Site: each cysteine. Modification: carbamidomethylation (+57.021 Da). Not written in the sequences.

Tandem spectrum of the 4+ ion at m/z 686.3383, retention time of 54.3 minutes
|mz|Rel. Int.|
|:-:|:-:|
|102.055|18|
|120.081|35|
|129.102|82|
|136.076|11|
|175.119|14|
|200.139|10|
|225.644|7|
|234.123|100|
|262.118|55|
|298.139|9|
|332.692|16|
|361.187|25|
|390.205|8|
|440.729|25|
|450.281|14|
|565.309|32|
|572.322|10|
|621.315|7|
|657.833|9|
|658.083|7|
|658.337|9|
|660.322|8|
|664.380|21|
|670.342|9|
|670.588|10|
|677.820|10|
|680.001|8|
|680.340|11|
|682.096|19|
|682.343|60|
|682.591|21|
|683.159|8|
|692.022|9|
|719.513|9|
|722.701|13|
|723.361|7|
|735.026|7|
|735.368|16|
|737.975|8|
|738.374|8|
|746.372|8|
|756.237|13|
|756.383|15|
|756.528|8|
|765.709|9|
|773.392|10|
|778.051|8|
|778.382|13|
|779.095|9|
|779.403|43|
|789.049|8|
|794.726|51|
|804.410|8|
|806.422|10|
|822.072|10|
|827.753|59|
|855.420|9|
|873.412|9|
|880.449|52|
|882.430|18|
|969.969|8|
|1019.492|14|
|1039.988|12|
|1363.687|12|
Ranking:
1) NFVSEKVNDM[Oxidation]AKPEASVTDVDFKR, 99%
PTMs: oxidation on M10 | Chemical formula: C118H188N32O41S | Monoisotopic mass: 2741.3330 Da | Mass error: -3.3 ppm | Bond coverage: 15 of 23
Matched peaks:
175.119,y1
450.281,y3
225.644,y3++
565.309,y4
664.380,y5
332.692,y5++
779.403,y6
390.205,y6++
880.449,y7
440.729,y7++
1363.687,y12
682.343,y12++
855.420,y15++
969.969,y17++
1019.492,y18++
680.001,y18+++
722.701,y19+++
765.709,y20+++
794.726,y21+++
827.753,y22+++
657.833,y23++++
262.118,b2
361.187,b3
1039.988,b19++
773.392,y14-NH3++
873.412,b16-H2O++
234.123,a2
670.342,prec-CH4SO++++
200.139,internal AK
298.139,internal PEA
102.055,imm(E)
120.081,imm(F)
658.083,y23++++ isotope
658.337,y23++++ 2nd isotope
670.588,prec-CH4SO++++ isotope
680.340,y18+++ isotope

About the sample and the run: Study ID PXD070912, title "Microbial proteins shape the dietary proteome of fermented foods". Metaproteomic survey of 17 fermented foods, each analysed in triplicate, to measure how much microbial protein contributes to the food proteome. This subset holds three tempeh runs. Sample details: material: tempeh; extract: SDS lysate, S-Trap tryptic peptides. Digest: trypsin. Instrument = Orbitrap Exploris 480; fragmentation = HCD.